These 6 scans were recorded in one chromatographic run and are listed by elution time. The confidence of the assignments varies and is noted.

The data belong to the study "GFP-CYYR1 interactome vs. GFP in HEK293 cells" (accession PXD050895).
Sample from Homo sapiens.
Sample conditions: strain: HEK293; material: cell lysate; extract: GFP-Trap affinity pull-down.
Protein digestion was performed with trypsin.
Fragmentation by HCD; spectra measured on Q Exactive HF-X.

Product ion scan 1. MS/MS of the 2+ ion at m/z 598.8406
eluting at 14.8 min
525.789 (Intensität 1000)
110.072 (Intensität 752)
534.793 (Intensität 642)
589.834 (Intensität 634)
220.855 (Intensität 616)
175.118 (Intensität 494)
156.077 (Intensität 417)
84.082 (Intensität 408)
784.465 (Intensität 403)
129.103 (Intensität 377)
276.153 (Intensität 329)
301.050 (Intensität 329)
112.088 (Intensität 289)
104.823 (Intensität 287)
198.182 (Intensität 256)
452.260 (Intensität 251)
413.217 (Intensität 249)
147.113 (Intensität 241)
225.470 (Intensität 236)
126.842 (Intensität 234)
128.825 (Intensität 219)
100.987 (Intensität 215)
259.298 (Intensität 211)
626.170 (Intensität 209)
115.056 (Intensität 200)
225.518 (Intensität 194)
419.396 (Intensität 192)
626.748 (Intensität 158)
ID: KASRILDHEK (0.90)
PTMs: none
Molecular formula: C51H89N17O16
Theoretical neutral mass: 1195.6673 Da
Mass error: -0.6 ppm
Ion assignments: 525.789 [b_9^2], 110.072 [H immonium], 534.793 [y_9^2], 589.834 [p-H2O^2], 84.082 [K-NH3 immonium], 784.465 [b_7], 129.103 [y_1-H2O], 276.153 [y_2], 112.088 [R-NH3 immonium], 452.260 [b_8-H2O^2], 413.217 [y_3], 147.113 [y_1]

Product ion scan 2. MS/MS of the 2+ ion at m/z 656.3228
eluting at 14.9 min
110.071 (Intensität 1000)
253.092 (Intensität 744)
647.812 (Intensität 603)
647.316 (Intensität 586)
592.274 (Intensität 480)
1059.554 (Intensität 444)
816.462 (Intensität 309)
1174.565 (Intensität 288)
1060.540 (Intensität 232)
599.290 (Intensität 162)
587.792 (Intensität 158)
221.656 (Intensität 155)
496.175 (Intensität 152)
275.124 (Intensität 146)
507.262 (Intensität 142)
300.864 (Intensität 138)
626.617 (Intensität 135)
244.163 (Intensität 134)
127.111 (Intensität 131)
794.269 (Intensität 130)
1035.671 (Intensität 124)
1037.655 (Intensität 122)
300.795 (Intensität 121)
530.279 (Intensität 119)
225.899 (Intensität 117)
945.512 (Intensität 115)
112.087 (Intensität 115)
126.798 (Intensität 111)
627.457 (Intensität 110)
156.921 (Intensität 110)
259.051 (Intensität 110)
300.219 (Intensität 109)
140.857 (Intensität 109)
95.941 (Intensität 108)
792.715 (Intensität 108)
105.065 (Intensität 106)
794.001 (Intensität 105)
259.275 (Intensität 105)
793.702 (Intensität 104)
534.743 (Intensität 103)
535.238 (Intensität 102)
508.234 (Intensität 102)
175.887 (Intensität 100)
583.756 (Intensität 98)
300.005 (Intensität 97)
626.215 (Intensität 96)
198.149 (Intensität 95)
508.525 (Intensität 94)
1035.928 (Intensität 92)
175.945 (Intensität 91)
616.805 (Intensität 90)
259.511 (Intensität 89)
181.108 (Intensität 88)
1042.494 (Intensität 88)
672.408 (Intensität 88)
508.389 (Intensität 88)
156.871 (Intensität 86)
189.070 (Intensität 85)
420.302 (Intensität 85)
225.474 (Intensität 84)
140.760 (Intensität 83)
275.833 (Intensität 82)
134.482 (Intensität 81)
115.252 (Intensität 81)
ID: HDNEGSGSKRPK (0.99)
PTMs: none
Molecular formula: C52H86N20O20
Theoretical neutral mass: 1310.6327 Da
Mass error: -1.3 ppm
Ion assignments: 110.071 [H immonium], 253.092 [b_2], 647.812 [p-NH3^2], 647.316 [p-H2O^2], 1059.554 [y_10], 816.462 [y_8], 1174.565 [y_11], 587.792 [y_11^2], 496.175 [b_4], 244.163 [y_2], 530.279 [y_10^2], 945.512 [y_9], 112.087 [R-NH3 immonium], 534.743 [b_10^2], 672.408 [y_6]

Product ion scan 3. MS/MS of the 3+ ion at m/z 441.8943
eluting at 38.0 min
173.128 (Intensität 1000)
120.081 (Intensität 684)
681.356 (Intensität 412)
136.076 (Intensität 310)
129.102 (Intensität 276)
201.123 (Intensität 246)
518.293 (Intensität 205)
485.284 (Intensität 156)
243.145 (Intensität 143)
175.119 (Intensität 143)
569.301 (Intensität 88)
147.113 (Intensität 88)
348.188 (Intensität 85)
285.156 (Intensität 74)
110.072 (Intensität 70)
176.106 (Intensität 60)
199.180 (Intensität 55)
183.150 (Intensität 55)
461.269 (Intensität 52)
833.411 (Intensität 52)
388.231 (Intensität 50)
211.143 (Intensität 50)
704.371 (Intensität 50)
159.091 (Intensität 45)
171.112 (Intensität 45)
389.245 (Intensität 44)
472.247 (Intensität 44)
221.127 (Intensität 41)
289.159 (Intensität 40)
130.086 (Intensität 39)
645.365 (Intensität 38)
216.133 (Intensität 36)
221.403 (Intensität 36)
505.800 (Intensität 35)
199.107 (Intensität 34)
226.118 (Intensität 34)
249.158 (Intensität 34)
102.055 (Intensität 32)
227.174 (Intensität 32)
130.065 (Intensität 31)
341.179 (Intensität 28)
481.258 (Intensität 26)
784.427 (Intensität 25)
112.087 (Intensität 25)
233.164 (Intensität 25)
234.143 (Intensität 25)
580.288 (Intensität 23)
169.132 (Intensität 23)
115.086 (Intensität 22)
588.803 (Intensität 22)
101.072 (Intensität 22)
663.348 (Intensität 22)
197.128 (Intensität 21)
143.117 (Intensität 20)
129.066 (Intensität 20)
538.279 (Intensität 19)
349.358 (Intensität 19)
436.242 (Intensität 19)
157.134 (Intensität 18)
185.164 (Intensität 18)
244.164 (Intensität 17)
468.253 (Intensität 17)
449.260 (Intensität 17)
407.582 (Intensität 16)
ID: FTNKEWETIR (0.99)
PTMs: none
Molecular formula: C60H90N16O18
Theoretical neutral mass: 1322.6619 Da
Mass error: -0.6 ppm
Ion assignments: 120.081 [F immonium], 518.293 [y_4], 175.119 [y_1], 833.411 [y_6], 704.371 [y_5], 159.091 [W immonium], 221.127 [a_2], 102.055 [E immonium], 481.258 [y_7^2], 112.087 [R-NH3 immonium], 580.288 [y_9-NH3^2], 588.803 [y_9^2], 538.279 [y_8^2]

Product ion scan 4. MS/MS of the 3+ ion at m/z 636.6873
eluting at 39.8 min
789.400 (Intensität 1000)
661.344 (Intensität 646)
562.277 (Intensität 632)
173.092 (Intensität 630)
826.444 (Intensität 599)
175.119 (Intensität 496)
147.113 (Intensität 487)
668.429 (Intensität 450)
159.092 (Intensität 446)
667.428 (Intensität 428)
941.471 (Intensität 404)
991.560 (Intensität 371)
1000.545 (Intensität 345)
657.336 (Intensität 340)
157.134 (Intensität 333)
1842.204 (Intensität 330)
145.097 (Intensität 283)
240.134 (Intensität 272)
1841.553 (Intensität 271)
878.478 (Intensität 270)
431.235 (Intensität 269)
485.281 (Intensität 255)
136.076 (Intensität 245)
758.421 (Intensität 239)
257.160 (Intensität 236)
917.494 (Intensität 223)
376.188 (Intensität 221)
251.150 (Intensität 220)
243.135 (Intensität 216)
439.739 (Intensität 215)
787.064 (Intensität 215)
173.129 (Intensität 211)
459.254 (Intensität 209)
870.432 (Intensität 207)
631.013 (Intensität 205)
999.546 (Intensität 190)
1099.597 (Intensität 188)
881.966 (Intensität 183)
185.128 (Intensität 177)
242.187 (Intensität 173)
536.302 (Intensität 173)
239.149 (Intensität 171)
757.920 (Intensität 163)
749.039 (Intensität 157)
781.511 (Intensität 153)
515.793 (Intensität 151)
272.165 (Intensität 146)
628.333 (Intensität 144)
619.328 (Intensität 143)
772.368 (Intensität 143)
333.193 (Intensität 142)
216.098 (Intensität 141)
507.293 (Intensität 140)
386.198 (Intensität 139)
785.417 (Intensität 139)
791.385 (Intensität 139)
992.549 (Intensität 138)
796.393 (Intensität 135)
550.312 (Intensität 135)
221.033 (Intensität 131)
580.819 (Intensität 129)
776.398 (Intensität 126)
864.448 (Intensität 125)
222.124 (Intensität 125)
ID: KQHLEIELKQVMQQR (0.99)
PTMs: none
Molecular formula: C82H142N26O24S
Theoretical neutral mass: 1907.0411 Da
Mass error: -0.5 ppm
Ion assignments: 789.400 [y_6], 661.344 [y_5], 562.277 [y_4], 826.444 [y_13^2], 175.119 [y_1], 991.560 [b_8], 240.134 [b_2-NH3], 878.478 [b_7], 431.235 [y_3], 758.421 [y_12^2 isotope], 257.160 [b_2], 917.494 [y_7], 251.150 [HL internal], 243.135 [LE internal], 439.739 [b_7^2], 459.254 [y_7^2], 631.013 [p-NH3^3], 881.966 [y_14-NH3^2], 242.187 [LK internal], 239.149 [b_2-H2O], 757.920 [y_12^2], 515.793 [y_8^2], 628.333 [y_10-NH3^2], 619.328 [b_5-NH3], 772.368 [y_6-NH3]

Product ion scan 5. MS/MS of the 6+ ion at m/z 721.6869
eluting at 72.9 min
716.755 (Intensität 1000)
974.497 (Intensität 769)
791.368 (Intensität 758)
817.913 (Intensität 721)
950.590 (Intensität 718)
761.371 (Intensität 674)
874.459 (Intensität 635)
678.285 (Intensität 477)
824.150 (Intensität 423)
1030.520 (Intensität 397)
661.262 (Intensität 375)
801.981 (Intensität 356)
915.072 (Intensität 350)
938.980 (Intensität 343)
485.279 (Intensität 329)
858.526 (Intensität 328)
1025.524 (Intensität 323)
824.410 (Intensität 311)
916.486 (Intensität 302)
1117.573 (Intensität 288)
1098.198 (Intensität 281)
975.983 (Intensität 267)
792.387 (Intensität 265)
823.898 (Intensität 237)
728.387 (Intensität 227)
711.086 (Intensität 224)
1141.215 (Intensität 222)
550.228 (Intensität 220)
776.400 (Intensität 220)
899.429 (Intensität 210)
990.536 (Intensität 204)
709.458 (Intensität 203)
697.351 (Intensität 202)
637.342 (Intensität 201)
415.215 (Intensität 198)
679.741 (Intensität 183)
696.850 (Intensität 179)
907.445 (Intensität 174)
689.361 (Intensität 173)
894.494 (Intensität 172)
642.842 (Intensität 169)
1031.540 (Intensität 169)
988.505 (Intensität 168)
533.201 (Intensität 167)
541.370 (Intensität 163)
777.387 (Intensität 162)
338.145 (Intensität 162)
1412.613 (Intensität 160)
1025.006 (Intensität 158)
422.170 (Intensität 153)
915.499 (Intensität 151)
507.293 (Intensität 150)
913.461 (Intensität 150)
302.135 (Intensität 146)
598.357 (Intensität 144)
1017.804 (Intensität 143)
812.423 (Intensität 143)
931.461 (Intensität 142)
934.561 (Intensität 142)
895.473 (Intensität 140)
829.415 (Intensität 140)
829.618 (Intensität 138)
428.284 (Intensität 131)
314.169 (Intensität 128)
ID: LKNEIPNSHILDQYRNASNPLAHYDTTADEILQQCDGK (0.60)
Ion assignments: 791.368 [y_7], 678.285 [y_6], 661.262 [y_6-NH3], 1098.198 [b_29^3], 1141.215 [b_30^3], 550.228 [y_5], 533.201 [y_5-NH3], 422.170 [y_4], 302.135 [y_3-NH3], 598.357 [b_5]

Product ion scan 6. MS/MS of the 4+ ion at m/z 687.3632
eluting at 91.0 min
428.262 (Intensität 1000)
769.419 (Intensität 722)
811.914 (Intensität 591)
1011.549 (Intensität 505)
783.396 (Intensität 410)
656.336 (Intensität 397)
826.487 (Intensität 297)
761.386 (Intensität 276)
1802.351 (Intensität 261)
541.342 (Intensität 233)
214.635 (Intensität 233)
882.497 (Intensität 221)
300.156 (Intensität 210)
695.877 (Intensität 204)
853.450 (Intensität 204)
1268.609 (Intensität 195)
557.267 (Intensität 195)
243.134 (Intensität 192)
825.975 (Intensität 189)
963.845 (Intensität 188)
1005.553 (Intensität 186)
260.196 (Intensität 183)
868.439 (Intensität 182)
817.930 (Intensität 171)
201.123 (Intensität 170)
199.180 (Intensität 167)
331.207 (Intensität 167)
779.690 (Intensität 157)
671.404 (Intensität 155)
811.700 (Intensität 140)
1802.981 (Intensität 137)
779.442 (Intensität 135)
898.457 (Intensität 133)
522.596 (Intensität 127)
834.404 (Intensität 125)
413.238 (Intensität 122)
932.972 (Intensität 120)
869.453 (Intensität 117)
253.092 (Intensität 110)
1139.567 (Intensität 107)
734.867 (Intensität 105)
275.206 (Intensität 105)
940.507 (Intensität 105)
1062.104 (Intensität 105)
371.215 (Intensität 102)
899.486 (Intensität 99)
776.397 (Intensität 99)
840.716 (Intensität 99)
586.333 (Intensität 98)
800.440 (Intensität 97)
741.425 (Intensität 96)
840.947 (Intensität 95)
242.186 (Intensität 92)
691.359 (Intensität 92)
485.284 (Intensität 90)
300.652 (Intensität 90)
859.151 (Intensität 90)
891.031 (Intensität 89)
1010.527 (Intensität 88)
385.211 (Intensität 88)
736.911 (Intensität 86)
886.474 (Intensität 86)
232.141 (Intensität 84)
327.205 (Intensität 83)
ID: LGRDDVLLELGPSIEEDCQKYILK (0.99)
PTMs: none
Molecular formula: C121H200N30O40S
Theoretical neutral mass: 2745.4259 Da
Mass error: -0.8 ppm
Ion assignments: 769.419 [b_7], 811.914 [y_14^2], 1011.549 [b_9], 783.396 [y_13^2], 656.336 [b_6], 882.497 [b_8], 300.156 [ELG internal], 1268.609 [y_10], 557.267 [b_5], 260.196 [y_2], 868.439 [y_15^2], 522.596 [y_13^3], 413.238 [LELG internal], 932.972 [y_16^2], 1139.567 [y_9], 734.867 [y_12^2], 741.425 [a_7], 242.186 [y_2-H2O], 691.359 [y_11^2], 1010.527 [y_8], 385.211 [b_7^2]